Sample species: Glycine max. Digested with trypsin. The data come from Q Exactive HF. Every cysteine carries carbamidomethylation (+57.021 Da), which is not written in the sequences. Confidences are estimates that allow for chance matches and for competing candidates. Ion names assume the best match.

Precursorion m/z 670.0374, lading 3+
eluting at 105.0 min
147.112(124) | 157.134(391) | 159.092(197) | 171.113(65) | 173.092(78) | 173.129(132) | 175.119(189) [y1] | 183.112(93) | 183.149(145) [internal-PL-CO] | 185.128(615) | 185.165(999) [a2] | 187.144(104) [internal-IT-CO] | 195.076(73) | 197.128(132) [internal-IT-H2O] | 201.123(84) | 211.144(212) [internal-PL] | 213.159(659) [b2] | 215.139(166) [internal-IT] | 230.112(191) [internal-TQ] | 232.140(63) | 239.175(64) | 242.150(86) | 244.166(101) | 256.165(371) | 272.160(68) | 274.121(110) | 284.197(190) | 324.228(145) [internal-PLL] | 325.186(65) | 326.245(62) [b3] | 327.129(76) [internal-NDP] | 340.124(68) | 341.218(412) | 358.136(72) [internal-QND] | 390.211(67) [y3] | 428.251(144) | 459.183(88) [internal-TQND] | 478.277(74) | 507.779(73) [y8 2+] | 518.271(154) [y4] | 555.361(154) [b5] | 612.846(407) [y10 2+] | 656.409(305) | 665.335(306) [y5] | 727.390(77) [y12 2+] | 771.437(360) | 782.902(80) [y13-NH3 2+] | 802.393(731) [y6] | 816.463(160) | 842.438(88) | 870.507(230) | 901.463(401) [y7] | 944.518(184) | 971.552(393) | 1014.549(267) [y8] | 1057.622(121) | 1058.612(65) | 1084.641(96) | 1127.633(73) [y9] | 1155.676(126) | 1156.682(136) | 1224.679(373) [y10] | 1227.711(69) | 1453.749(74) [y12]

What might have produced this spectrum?
LVITQNDPLLVHFQNTR 0.99
Apparently also in the isolation window: AIALTVDTPILGR (2+), giving b2 185.13, y2 232.14, b3 256.17, y6 656.41, y7 771.44, y8 870.51, y9 971.55, y10 1084.64, y11 1155.68